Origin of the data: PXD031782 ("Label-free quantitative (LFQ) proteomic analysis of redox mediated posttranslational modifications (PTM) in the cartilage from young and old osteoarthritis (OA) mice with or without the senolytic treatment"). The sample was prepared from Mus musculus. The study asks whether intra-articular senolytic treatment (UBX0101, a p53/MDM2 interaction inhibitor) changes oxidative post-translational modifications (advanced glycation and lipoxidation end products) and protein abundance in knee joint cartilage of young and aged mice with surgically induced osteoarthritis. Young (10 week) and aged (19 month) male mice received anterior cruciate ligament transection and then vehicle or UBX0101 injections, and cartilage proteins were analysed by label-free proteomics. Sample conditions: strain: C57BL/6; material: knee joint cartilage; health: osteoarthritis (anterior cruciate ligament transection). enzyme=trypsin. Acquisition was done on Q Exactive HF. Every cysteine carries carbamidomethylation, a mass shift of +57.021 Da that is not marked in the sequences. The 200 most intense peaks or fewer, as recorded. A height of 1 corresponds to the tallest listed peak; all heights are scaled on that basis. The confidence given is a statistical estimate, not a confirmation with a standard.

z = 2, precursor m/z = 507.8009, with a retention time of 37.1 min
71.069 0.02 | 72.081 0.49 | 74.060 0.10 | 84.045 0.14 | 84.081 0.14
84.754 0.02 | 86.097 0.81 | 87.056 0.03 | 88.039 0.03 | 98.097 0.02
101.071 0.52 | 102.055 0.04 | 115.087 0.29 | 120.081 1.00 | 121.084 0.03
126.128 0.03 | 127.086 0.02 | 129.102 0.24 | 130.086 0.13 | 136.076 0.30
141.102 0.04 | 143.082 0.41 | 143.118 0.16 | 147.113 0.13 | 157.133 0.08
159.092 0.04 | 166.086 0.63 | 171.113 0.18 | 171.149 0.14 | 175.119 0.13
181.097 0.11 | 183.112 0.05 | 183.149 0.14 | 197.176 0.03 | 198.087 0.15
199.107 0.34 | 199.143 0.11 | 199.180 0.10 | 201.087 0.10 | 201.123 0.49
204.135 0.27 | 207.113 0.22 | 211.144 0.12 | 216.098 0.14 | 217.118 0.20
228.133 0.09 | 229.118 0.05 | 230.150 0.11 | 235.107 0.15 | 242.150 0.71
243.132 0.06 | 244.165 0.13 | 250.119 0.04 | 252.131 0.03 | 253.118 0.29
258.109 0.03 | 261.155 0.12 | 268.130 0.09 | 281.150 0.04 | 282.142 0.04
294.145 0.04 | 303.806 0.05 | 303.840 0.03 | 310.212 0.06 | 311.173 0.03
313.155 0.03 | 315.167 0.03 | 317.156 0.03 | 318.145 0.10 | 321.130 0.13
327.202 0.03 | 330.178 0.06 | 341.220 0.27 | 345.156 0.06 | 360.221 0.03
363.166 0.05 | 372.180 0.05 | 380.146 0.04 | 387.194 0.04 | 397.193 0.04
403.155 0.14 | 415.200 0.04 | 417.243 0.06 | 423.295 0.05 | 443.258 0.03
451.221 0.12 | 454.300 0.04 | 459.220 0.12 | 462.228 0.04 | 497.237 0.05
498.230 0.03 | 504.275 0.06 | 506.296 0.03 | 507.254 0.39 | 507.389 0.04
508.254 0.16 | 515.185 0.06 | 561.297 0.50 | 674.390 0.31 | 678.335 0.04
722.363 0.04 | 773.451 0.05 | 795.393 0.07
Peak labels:
mz,ion
72.081,Imm-V
84.081,Imm-K-NH3
86.097,Imm-L/I
115.087,a1
129.102,y1-H2O
130.086,y1-NH3
143.082,b1
147.113,y1
204.135,y2
242.150,b2
281.150,y7++
315.167,int. LGSG
341.220,b3
360.221,y4
417.243,y5
454.300,b4
504.275,y6
561.297,y7
674.390,y8
773.451,y9
Potential peptides:
1. (+43.01)-VVVLGSGGVGK - 0.85
Modified residues: carbamylation on the N-terminus; Elemental formula: C44H79N13O14; Calculated mass: 1013.5869 Da; Mass error: +0.3 ppm; Matched intensity: 34%; Cleavages seen: 9 of 10; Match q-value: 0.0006; Order not fixed by the main ion series: G8-V9